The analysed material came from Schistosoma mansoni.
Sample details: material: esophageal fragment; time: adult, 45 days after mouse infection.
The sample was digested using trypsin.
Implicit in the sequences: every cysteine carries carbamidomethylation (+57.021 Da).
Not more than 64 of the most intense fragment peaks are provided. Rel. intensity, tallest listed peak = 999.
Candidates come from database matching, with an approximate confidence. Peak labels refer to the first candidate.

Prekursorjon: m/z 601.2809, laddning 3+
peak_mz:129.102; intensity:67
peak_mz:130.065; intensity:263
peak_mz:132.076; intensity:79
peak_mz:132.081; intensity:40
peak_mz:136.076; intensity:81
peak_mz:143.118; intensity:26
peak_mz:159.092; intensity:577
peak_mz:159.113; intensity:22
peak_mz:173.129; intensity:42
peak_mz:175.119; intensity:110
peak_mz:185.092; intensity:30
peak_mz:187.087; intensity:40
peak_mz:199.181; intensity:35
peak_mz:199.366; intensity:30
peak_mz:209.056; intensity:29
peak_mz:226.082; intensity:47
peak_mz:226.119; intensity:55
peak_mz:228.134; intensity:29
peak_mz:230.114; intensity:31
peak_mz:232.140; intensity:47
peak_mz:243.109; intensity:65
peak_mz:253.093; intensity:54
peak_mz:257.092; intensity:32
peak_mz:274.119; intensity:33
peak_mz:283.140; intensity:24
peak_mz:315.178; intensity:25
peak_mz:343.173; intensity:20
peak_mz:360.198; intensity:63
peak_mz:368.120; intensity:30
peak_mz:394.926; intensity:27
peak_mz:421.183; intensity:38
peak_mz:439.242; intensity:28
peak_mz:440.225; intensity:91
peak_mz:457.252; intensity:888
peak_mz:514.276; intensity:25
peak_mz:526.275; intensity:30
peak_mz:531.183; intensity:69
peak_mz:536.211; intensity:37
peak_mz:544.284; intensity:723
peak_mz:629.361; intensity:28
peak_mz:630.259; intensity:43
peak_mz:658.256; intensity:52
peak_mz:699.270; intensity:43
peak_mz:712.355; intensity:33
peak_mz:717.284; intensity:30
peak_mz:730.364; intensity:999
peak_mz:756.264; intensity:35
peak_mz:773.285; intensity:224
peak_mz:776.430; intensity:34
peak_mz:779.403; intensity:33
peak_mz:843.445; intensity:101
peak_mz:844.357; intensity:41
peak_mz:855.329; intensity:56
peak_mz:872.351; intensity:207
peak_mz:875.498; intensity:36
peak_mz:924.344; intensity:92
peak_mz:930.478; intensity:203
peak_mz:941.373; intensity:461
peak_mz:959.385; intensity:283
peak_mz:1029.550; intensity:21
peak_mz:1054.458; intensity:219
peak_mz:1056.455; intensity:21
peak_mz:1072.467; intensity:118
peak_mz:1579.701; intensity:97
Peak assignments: {"136.076": "imm(Y)", "159.092": "imm(W)", "175.119": "y1", "185.092": "int. SP", "226.082": "b2-NH3", "226.119": "int. PQ", "232.140": "y2", "243.109": "b2", "253.093": "int. DH", "274.119": "int. WS", "283.140": "int. PQG", "343.173": "y3-NH3", "360.198": "y3", "368.120": "int. DHD", "439.242": "y4-H2O", "440.225": "y4-NH3", "457.252": "y4", "526.275": "y5-H2O", "531.183": "int. YDHD", "544.284": "y5", "630.259": "a5", "658.256": "b5", "712.355": "y6-H2O", "730.364": "y6", "756.264": "b6-NH3", "773.285": "b6", "843.445": "y7", "844.357": "a7", "855.329": "b7-NH3", "872.351": "b7", "930.478": "y8", "941.373": "b8-H2O", "959.385": "b8", "1029.550": "y9", "1054.458": "b9-H2O", "1072.467": "b9"}
Match: NQYDHDVSIWSPQGR
Conf.: 99%
PTMs: none
Calculated monoisotopic mass: 1800.8180 Da
Bonds covered: 11 of 14
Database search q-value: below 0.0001
Protein match: Proteasome subunit alpha type (A0A5K4F0M9)
Species: Schistosoma mansoni
Measured neutral mass: 1800.821 Da